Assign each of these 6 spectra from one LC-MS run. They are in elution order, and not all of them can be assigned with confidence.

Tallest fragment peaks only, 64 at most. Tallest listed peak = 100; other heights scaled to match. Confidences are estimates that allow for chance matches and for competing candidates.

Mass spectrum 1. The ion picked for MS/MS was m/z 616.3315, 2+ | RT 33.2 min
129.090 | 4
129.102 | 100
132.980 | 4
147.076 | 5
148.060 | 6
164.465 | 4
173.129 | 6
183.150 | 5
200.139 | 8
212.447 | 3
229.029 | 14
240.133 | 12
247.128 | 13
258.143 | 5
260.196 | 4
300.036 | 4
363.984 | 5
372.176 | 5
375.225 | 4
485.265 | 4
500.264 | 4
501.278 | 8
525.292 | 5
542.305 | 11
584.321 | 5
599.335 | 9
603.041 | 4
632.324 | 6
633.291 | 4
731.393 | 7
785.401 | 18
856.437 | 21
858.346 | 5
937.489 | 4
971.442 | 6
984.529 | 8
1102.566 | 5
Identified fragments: 856.437 [b8], 785.401 [b7], 247.128 [y2], 240.133 [b2-H2O], 542.305 [b10++], 599.335 [b5], 984.529 [b9], 731.393 [y7], 632.324 [y6], 148.060 [y1], 258.143 [b2], 1102.566 [y10], 372.176 [internal EEL], 500.264 [b4], 375.225 [y3]
Best candidate: KEELVADAKVE isolated at M+1
Reliability: almost certain, 99%
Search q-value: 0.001
Organism: Homo sapiens
Precursor neutral mass: 1230.648 Da (M+1 peak)

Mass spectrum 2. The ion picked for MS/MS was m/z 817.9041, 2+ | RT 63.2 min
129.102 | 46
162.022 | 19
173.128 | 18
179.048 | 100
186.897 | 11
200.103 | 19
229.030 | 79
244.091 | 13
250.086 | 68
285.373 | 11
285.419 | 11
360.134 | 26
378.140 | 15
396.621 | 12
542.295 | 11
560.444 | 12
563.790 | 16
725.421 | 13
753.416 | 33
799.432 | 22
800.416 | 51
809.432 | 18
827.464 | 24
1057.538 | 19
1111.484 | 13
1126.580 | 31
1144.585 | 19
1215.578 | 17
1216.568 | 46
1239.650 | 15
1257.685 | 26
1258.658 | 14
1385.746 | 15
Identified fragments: 179.048 [y1], 250.086 [y2], 1126.580 [b11-H2O], 360.134 [y3-H2O], 1257.685 [b12], 827.464 [b8], 1057.538 [b10], 1144.585 [b11], 200.103 [internal QA], 563.790 [b11-H2O++], 1385.746 [b13], 378.140 [y3], 1239.650 [b12-H2O], 244.091 [internal N[+0.9840]Q]
Best candidate: KVN[+0.9840]QIGSVTESLQAC[+57.0215]
Reliability: more likely than not, 80%
Other possibilities: KVN[+0.9840]QIGSVTESIQAC[+57.0215] (less likely, 5%)
Precursor neutral mass: 1633.794 Da

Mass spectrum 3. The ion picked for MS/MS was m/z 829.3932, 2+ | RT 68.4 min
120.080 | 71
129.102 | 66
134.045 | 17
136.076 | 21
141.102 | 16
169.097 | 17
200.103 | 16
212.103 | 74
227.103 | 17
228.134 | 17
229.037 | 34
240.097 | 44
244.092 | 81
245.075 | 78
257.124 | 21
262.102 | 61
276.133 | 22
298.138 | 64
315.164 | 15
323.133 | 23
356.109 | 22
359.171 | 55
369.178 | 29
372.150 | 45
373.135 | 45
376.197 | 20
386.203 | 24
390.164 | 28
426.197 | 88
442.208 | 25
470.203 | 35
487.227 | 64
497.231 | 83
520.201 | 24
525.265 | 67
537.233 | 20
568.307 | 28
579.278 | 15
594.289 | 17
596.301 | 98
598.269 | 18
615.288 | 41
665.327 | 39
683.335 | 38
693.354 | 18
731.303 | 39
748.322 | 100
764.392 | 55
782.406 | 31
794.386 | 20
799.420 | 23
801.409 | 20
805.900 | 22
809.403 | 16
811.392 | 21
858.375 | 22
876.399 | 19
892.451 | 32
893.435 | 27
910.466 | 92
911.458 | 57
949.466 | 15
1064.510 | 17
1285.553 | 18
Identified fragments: 748.322 [y6], 596.301 [b6], 910.466 [b9], 426.197 [internal PEAQ], 497.231 [b5], 244.092 [y2-H2O], 245.075 [y2-NH3], 212.103 [internal PN], 120.080 [immonium F], 525.265 [internal PEAQV], 487.227 [internal QPNF], 298.138 [b3], 262.102 [y2], 359.171 [internal PNF], 764.392 [b8-H2O], 372.150 [y3-H2O], 373.135 [y3-NH3], 615.288 [internal PNFQQ], 665.327 [b7-H2O], 731.303 [y6-NH3], 683.335 [b7], 892.451 [b9-H2O], 782.406 [b8], 369.178 [b4], 568.307 [a6], 390.164 [y3], 893.435 [b9-NH3], 520.201 [y4-NH3], 386.203 [internal AQVS], 858.375 [y7-H2O], 276.133 [internal FQ], 257.124 [internal QQ], 537.233 [y4], 876.399 [y7], 228.134 [internal QV], 134.045 [y1], 169.097 [b2], 227.103 [internal PE], 141.102 [a2], 200.103 [internal AQ], 579.278 [b6-NH3], 315.164 [internal QVS]
Best candidate: APEAQVSVQPNFQQD
Reliability: almost certain, 99%
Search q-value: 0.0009
Organism: Homo sapiens
Precursor neutral mass: 1656.772 Da
Termini: one end was not made by the enzyme

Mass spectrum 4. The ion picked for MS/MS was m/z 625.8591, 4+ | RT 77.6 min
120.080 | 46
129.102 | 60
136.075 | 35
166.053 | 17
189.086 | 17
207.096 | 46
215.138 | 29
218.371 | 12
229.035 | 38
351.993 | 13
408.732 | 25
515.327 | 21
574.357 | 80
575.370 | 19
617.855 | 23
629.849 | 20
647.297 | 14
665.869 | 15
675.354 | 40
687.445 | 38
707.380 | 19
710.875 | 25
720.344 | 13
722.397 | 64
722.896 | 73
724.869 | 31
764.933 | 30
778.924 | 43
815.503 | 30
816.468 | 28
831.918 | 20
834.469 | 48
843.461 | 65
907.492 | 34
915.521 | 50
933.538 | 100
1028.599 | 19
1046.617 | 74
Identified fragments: 574.357 [y5], 722.896 [b11++ 13C], 843.461 [b13++], 722.397 [b11++], 129.102 [y1-H2O], 834.469 [b13-H2O++], 778.924 [b12++], 687.445 [y6], 136.075 [immonium Y], 907.492 [b14++], 815.503 [y7], 629.849 [b9++]
Best candidate: RIIYIREQWANLEQLSAIRK
Reliability: highly likely, 90%
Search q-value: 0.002
Organism: Homo sapiens
Precursor neutral mass: 2499.407 Da
Termini: one end was not made by the enzyme

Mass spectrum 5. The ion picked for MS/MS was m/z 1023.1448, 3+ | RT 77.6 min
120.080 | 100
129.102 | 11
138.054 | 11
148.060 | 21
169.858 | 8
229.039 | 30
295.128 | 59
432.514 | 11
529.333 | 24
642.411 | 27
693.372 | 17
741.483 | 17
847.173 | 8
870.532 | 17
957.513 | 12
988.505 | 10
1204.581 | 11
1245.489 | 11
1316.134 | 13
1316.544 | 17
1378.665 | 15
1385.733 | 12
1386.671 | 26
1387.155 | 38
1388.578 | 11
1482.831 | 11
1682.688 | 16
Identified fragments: 120.080 [immonium F], 295.128 [y2], 642.411 [b6], 1386.671 [b25++], 529.333 [b5], 148.060 [y1], 870.532 [b8], 693.372 [b13++], 741.483 [b7], 1385.733 [b13]
Best candidate: KTSLVIVESADNQPETC[+57.0215]ERLDEDAAFE isolated at M+1
Reliability: highly likely, 90%
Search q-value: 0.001
Organism: Homo sapiens
Precursor neutral mass: 3066.413 Da (M+1 peak)

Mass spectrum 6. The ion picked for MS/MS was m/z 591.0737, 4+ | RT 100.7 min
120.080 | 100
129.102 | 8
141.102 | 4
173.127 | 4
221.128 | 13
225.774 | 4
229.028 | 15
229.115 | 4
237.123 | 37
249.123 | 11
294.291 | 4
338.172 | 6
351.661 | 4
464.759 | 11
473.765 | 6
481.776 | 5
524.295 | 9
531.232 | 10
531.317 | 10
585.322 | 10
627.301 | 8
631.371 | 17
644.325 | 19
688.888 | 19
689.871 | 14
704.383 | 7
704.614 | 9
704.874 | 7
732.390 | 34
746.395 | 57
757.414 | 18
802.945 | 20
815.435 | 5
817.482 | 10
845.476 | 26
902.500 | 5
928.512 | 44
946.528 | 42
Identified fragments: 120.080 [immonium F], 746.395 [y13++], 802.945 [y14++], 644.325 [b6], 688.888 [y12++], 757.414 [b7], 631.371 [y11++], 531.317 [y9++], 531.232 [b5], 627.301 [b6-NH3], 481.776 [y8++]
Best candidate: GKETDLLLDDSLVSIFGNRRL
Reliability: about even, 55%
Other possibilities: KETD[+57.0215]LLLDDSLVSIFGNRRL (less likely, 15%); KE[+57.0215]TDLLLDDSLVSIFGNRRL (less likely, 15%)
Precursor neutral mass: 2360.266 Da

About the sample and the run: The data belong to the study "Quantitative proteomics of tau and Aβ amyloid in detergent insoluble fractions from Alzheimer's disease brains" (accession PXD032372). Material from Homo sapiens was analysed. Conditions of this sample: material: frontal cortex; clinical group: Alzheimer's disease. The proteins had been digested by Lys-N. Spectra were acquired by HCD fragmentation; the instrument was Orbitrap Eclipse.